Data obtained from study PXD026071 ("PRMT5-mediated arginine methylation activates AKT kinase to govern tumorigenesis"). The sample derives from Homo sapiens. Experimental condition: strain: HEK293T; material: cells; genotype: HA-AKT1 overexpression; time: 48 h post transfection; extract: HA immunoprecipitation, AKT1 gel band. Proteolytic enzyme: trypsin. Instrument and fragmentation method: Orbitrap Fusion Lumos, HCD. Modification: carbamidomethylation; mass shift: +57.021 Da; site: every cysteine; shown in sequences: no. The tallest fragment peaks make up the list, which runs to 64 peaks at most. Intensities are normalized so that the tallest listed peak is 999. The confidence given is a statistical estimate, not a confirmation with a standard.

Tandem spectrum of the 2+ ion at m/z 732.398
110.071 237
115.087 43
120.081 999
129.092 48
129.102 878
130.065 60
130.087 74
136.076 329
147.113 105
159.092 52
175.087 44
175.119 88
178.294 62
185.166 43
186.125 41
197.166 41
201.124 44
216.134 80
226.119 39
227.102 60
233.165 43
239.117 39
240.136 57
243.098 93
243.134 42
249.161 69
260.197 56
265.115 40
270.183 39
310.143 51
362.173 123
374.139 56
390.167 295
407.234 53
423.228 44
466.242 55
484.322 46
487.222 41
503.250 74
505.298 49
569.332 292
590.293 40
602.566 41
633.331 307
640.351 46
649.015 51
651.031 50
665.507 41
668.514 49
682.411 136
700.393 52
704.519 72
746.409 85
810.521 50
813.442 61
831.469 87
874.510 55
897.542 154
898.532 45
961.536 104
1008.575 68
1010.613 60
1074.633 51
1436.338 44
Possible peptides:
1. (fo)-VDFLSKLPEM(ox)LK | 0.85
2. other | 0.15
Monoisotopic mass: 1462.7742 Da | Matched intensity: 63% | Bonds covered: 9 of 11 | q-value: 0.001 | From protein: Glutathione S-transferase class-mu 26 kDa isozyme (P08515) | Location: 120-131 | Species: Schistosoma japonicum | Observed mass: 1462.781 Da | Stretches of unproven order: V1-D2, P8-E9
Ions assigned:
110.071 237 unknown
115.087 43 unknown
120.081 999 imm. F
129.092 48 unknown
129.102 878 y1-H2O
130.065 60 unknown
130.087 74 y1-NH3
136.076 329 unknown
147.113 105 y1
159.092 52 unknown
175.087 44 unknown
175.119 88 unknown
178.294 62 unknown
185.166 43 unknown
186.125 41 unknown
197.166 41 unknown
201.124 44 unknown
216.134 80 unknown
226.119 39 unknown
227.102 60 unknown
233.165 43 unknown
239.117 39 unknown
240.136 57 unknown
243.098 93 b2
243.134 42 unknown
249.161 69 unknown
260.197 56 y2
265.115 40 unknown
270.183 39 unknown
310.143 51 unknown
362.173 123 a3
374.139 56 int PEM(ox)
390.167 295 b3
407.234 53 y3
423.228 44 unknown
466.242 55 unknown
484.322 46 unknown
487.222 41 int LPEM(ox)
503.250 74 b4
505.298 49 unknown
569.332 292 y5-CH4SO
590.293 40 b5
602.566 41 unknown
633.331 307 y5
640.351 46 unknown
649.015 51 unknown
651.031 50 unknown
665.507 41 unknown
668.514 49 unknown
682.411 136 y6-CH4SO
700.393 52 p-CH4SO²⁺
704.519 72 unknown
746.409 85 y6
810.521 50 unknown
813.442 61 b7-H2O
831.469 87 b7
874.510 55 y7
897.542 154 y8-CH4SO
898.532 45 unknown
961.536 104 y8
1008.575 68 unknown
1010.613 60 unknown
1074.633 51 y9
1436.338 44 unknown